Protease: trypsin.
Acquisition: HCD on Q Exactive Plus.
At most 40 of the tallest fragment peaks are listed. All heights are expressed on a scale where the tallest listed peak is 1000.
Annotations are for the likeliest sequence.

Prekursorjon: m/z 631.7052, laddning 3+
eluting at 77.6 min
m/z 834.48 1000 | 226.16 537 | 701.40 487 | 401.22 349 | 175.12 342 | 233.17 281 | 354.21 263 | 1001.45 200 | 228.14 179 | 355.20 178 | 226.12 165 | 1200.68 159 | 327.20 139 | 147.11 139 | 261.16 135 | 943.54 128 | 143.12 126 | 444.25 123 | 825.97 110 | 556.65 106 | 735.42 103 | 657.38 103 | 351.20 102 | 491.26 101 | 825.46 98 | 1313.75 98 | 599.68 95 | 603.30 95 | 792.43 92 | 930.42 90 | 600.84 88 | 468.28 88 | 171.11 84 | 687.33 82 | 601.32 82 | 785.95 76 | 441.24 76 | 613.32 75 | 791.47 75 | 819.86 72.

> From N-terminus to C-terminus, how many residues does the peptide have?
19 amino acid residues.

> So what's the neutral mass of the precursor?
From (m/z − 1.00728) × 3 we get 1892.094 Da.

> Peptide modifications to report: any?
No, none to report.

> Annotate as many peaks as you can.
175.12 [y1], 491.26 [y5], 701.40 [y7], 351.20 [y7++], 943.54 [y9], 1200.68 [y12], 600.84 [y12++], 1313.75 [y13], 657.38 [y13++], 735.42 [y15++], 785.95 [y16++], 834.48 [y17++], 556.65 [y17+++], 226.16 [b2], 825.46 [y17-H2O++], 825.97 [y17-NH3++], 143.12 [internal LG-CO], 171.11 [internal LG], 327.20 [internal KPT], 355.20 [internal PTGV], 468.28 [internal PTGVL]

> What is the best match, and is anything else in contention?
PKPTGVLGTVNKPLSATGR
Assignment confidence: near certain, 99%